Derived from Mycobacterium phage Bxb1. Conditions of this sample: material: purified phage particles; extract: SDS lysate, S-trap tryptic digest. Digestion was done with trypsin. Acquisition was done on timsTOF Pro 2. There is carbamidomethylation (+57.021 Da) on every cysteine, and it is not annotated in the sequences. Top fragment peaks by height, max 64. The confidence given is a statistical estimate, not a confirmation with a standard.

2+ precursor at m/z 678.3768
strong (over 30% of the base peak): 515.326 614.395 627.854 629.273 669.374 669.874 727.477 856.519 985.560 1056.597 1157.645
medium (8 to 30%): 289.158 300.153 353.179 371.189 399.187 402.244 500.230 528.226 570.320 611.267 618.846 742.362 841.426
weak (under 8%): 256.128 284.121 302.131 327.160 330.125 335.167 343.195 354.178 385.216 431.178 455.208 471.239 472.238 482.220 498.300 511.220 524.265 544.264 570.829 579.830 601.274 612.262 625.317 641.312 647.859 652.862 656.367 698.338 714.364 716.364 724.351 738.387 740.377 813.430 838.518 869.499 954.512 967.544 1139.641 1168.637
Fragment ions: 289.158 is y2; 402.244 is y3; 515.326 is y4; 614.395 is y5; 727.477 is y6; 856.519 is y7; 985.560 is y8; 1056.597 is y9; 1157.645 is y10; 627.854 is y11++; 300.153 is b3; 371.189 is b4; 500.230 is b5; 629.273 is b6; 742.362 is b7; 841.426 is b8; 954.512 is b9; 385.216 is y3-NH3; 498.300 is y4-NH3; 967.544 is y8-H2O; 1139.641 is y10-H2O; 570.320 is y10-H2O++; 618.846 is y11-H2O++; 353.179 is b4-H2O; 482.220 is b5-H2O; 611.267 is b6-H2O; 724.351 is b7-H2O; 343.195 is a4; 472.238 is a5; 714.364 is a7; 813.430 is a8; 669.374 is parent-H2O++; 284.121 is internal TAE-H2O; 302.131 is internal TAE; 330.125 is internal AEE; 399.187 is internal PTAE; 431.178 is internal TAEE; 471.239 is internal EEIV; 528.226 is internal PTAEE; 641.312 is internal PTAEEI; 669.874 is parent-H2O++ isotope
Matches: {"TPTAEEIVLINR": "secure"}
PTMs: none; Elemental formula: C59H102N16O20; Calculated mass: 1354.7456 Da; Precursor mass error: -4.9 ppm; From protein: Head-to-tail adaptor (15, Q9B0A6); Location: 17-28; Species: Mycobacterium phage; Neutral mass: 1354.739 Da; Stretches of unproven order: N11-R12